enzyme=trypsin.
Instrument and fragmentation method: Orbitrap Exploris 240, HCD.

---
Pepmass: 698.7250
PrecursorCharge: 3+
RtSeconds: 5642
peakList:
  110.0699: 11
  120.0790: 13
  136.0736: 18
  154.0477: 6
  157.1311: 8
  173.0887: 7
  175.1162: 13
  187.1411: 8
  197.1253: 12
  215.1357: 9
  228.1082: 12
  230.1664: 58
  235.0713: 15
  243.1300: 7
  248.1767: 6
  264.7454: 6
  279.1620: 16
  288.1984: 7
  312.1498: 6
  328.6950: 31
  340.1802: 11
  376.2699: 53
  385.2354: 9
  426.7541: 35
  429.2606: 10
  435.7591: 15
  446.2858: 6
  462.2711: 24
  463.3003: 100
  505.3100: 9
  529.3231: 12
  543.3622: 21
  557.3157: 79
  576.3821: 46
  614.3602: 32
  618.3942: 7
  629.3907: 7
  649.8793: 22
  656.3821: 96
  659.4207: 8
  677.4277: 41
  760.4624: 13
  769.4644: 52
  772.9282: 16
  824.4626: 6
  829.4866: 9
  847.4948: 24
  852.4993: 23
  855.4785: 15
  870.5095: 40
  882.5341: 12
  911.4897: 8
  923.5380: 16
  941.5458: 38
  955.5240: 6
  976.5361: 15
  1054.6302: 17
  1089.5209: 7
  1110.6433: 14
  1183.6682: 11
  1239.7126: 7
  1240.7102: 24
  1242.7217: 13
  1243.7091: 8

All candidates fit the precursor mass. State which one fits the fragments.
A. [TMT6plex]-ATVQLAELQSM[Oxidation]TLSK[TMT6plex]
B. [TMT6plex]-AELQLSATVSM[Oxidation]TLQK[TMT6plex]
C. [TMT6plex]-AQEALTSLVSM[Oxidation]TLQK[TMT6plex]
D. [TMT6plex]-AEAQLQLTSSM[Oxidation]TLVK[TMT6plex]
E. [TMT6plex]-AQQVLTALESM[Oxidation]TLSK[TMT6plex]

E ([TMT6plex]-AQQVLTALESM[Oxidation]TLSK[TMT6plex]). Match counts for b and y ions: 8 for A, 1 for B, 2 for C, 3 for D and 14 for E.

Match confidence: secure
Assigned peaks:
| m/z | ion |
|---|---|
| 376.2699 | y(1) |
| 463.3003 | y(2) |
| 576.3821 | y(3) |
| 677.4277 | y(4) |
| 824.4626 | y(5) |
| 911.4897 | y(6) |
| 429.2606 | b(2) |
| 557.3157 | b(3) |
| 656.3821 | b(4) |
| 769.4644 | b(5) |
| 870.5095 | b(6) |
| 941.5458 | b(7) |
| 1054.6302 | b(8) |
| 1183.6682 | b(9) |
| 659.4207 | y(4)-H2O |
| 760.4624 | y(5)-CH4SO |
| 847.4948 | y(6)-CH4SO |
| 976.5361 | y(7)-CH4SO |
| 852.4993 | b(6)-H2O |
| 923.5380 | b(7)-H2O |
| 529.3231 | a(3) |
| 173.0887 | internal TA |
| 187.1411 | internal LT-CO |
| 197.1253 | internal LT-H2O |
| 215.1357 | internal LT |
| 235.0713 | internal SM[Oxidation] |
| 243.1300 | internal LE |
| 385.2354 | internal VLTA |
| 230.1664 | intact tag |